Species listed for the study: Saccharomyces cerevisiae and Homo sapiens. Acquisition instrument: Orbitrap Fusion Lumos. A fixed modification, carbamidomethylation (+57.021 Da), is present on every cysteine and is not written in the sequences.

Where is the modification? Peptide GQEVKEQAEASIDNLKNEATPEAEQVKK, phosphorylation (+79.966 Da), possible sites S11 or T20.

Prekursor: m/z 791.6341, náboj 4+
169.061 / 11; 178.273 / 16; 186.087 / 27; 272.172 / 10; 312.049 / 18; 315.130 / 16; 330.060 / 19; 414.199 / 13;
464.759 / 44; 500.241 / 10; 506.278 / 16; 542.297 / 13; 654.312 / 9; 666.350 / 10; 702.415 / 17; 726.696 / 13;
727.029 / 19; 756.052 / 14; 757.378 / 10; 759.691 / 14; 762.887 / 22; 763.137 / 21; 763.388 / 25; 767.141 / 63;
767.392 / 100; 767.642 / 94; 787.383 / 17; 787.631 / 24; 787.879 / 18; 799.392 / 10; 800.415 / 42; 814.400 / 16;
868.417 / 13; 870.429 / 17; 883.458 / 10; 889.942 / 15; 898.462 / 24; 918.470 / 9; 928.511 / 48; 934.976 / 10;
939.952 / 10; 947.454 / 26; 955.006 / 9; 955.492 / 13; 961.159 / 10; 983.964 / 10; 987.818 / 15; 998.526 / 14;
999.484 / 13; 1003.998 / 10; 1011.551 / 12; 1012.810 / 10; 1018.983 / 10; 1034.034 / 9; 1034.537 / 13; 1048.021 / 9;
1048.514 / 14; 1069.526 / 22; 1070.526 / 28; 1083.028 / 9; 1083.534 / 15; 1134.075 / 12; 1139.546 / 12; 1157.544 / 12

Looking at y15^2+ at 889.942, y16^2+ at 947.454 and b11 at 1157.544, the match is with T20, not with S11. Assigned site T20: GQEVKEQAEASIDNLKNEAT[Phospho]PEAEQVKK.

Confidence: very strong
Fragment ions: 169.061 b2-17, 186.087 b2, 315.130 b3, 414.199 b4, 464.759 y8^2+, 500.241 b9^2+, 506.278 y9-98^2+, 542.297 b5, 654.312 b6-17, 702.415 y6, 767.141 parent-98^4+, 767.392 parent-98^4+ 13C, 767.642 parent-98^4+ 13C2, 787.383 parent-17^4+, 787.631 parent-17^4+ 13C, 787.879 parent-17^4+ 13C2, 799.392 b7, 870.429 b8, 889.942 y15^2+, 898.462 y16-98^2+, 928.511 y8, 947.454 y16^2+, 955.006 y17-98^2+, 983.964 b18-17^2+, 998.526 y18-98^2+, 999.484 b9, 1003.998 y17^2+, 1011.551 y9-98, 1034.034 y19-98^2+, 1034.537 y19-98^2+ 13C, 1069.526 b20-98^2+, 1083.028 y19^2+, 1083.534 y19^2+ 13C, 1134.075 y21-98^2+, 1157.544 b11